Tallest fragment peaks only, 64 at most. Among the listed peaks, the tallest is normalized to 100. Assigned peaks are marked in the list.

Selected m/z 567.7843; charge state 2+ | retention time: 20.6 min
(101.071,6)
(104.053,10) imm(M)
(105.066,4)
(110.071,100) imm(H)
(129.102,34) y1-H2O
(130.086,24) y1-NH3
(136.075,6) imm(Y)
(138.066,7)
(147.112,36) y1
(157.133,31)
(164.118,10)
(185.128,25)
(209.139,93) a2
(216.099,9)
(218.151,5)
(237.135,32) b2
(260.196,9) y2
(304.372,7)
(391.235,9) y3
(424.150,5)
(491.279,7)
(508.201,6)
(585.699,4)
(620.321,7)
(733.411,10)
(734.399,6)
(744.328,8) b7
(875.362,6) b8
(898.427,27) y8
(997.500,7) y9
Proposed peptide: HVSGEYAMLK
Posterior probability: 99%
Modifications: none | Molecular formula: C50H79N13O15S | Monoisotopic mass: 1133.5539 Da | Bond coverage: 5 of 9 | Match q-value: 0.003 | Protein: Delta-aminolevulinic acid dehydratase (PCOR1329_LOCUS72525, A0ABN9X1D5) | Position in protein: 513-522 | Measured neutral mass: 1133.554 Da | Termini: one end was not made by the enzyme

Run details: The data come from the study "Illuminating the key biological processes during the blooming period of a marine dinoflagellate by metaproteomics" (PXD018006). The sample was sourced from Prorocentrum donghaiense. The sample: material: cells (field phytoplankton); setting: coastal sea, dinoflagellate bloom area; extract: tryptic peptides, high-pH reversed-phase fraction. Enzyme used for proteolysis: trypsin. The peptide ions were fragmented by HCD; the mass spectrometer was Q Exactive HF.